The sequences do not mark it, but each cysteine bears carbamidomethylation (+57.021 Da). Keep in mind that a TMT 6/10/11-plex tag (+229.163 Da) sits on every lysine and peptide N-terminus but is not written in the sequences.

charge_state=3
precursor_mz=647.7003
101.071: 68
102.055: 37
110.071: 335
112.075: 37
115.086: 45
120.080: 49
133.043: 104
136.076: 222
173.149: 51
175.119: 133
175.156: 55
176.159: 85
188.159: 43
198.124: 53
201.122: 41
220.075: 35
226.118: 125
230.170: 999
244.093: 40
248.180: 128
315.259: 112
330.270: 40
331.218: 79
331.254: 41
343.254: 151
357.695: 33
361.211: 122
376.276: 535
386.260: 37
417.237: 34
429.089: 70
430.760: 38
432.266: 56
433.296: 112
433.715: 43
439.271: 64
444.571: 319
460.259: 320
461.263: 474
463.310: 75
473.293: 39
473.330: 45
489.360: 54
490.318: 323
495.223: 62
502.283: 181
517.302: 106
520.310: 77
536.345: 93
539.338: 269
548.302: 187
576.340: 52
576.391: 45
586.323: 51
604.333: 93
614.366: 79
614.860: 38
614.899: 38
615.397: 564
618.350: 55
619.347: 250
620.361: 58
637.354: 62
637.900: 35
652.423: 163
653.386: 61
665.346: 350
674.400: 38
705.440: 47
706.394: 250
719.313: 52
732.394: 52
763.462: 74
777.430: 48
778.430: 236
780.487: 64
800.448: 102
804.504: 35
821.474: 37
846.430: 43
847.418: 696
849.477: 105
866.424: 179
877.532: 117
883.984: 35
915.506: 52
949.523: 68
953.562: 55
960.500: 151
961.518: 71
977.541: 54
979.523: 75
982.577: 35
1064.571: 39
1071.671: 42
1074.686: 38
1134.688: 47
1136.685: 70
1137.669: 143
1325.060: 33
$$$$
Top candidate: SNAYLAQSPQLYK, high, 99%
PTMs: only the fixed ones | Calculated mass: 1940.0773 Da | Error: +0.9 ppm | Share of listed intensity explained: 30% | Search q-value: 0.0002 | Source protein: Aspartate--tRNA ligase, cytoplasmic (Dars1, P15178) | Protein positions: 242-254 | Taxon: Rattus norvegicus | Order not shown by the fragments: S1-A3, A6-S8
Assigned peaks: 101.071 [imm Q], 136.076 [imm Y], 230.170 [whole tag], 376.276 [y1+], 430.760 [y5-NH3++], 439.271 [y5++], 502.283 [b3+], 539.338 [y2+], 637.354 [a4+], 652.423 [y3+], 665.346 [b4+], 763.462 [y4-NH3+], 778.430 [b5+], 780.487 [y4+], 877.532 [y5+], 960.500 [b7-NH3+]

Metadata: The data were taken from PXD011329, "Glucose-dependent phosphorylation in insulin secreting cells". Species: Rattus norvegicus. The sample: strain: INS-1E; material: cell lysate; medium: Krebs-Ringer bicarbonate HEPES buffer; multiplexed conditions: high glucose 16.7 mM and low glucose 2.5 mM at 5, 30 and 60 min. Digestion enzyme: trypsin. MS instrument: LTQ Orbitrap Elite.